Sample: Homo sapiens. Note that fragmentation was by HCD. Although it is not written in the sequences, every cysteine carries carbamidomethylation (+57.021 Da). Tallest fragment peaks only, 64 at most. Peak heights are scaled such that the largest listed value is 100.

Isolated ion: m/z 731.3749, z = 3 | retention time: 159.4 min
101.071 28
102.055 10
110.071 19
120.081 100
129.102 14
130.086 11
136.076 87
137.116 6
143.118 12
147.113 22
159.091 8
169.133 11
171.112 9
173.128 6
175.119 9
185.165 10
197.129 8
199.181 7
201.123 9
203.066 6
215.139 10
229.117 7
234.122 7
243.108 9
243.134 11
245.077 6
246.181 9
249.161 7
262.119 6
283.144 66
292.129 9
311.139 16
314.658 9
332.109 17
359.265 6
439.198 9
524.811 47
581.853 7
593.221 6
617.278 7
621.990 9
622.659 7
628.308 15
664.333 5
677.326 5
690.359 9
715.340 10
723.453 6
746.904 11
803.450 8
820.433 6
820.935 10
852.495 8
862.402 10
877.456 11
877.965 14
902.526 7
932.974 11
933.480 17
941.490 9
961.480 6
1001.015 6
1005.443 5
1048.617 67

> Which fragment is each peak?
101.071: Q immonium
102.055: E immonium
110.071: H immonium
120.081: F immonium
129.102: y1-H2O
130.086: y1-NH3
136.076: Y immonium
147.113: y1
169.133: int(PV-CO)
197.129: int(PV)
201.123: int(VE-CO)
203.066: int(SD)
215.139: int(EI-CO)
229.117: int(VE)
234.122: int(NF-CO)
243.108: int(QN)
243.134: int(EI)
245.077: int(DE)
246.181: y2
262.119: int(NF)
283.144: a2
292.129: int(YQ)
311.139: b2
332.109: int(SDE)
359.265: y3
439.198: b3
524.811: y9^2
690.359: int(PVEHQV)
723.453: y6
746.904: y13^2
820.433: y14^2
820.935: y14^2 iso1
852.495: y7
877.456: y15^2
877.965: y15^2 iso1
932.974: y16-NH3^2
933.480: y16-NH3^2 iso1
941.490: y16^2
1048.617: y9

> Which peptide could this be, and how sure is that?
FYQNFSDEIPVEHQVLVK
Confidence: 99%